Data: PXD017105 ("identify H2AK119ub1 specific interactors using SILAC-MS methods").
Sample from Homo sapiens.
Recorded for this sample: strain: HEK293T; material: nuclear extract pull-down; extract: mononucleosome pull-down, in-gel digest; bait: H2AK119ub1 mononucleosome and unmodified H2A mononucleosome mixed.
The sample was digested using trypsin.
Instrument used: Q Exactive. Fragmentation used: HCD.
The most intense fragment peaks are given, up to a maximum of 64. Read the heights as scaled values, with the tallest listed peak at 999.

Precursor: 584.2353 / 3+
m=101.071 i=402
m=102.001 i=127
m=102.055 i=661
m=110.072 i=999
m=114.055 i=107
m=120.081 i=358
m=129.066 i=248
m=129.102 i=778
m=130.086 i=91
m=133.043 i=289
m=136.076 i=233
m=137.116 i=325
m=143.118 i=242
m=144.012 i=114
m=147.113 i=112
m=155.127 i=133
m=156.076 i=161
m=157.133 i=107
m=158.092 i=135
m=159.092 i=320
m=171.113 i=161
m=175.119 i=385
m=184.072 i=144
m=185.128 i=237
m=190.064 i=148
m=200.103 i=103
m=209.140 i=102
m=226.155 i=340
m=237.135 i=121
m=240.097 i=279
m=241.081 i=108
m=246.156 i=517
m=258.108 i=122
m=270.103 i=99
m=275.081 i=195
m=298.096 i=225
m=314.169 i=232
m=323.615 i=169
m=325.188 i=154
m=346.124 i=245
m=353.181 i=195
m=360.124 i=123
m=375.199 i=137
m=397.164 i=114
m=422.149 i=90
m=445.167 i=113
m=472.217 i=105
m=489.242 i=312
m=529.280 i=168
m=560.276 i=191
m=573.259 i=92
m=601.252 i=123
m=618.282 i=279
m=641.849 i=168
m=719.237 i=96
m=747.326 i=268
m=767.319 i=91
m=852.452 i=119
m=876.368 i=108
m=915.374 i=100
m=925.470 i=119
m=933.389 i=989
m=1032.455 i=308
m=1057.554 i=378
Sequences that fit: {"(+57.02)-C(+57.02)GFC(+57.02)HVGEEENEAR": "90%"}
Mods: carbamidomethylation on the N-terminus, carbamidomethylation on C1 and carbamidomethylation on C4; Formula: C69H103N23O27S2; Theoretical neutral mass: 1749.6835 Da; Mass error: +0.3 ppm; Share of listed intensity explained: 48%; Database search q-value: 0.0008; Organism: Homo sapiens; Neutral mass: 1749.684 Da
Ions assigned: y1 175.119 | y2 246.156 | y3 375.199 | y4 489.242 | y5 618.282 | y6 747.326 | y7 876.368 | y8 933.389 | y9 1032.455 | y13²⁺ 767.319 | b2 275.081 | b3 422.149 | b5 719.237 | b5²⁺ 360.124 | y1-NH3 158.092 | y4-NH3 472.217 | y5-NH3 601.252 | y8-H2O 915.374 | a1 190.064 | int. C(+57.02)HV 397.164 | int. FC(+57.02)H 445.167 | Imm-E 102.055 | Imm-H 110.072 | Imm-F 120.081 | Imm-C(cam) 133.043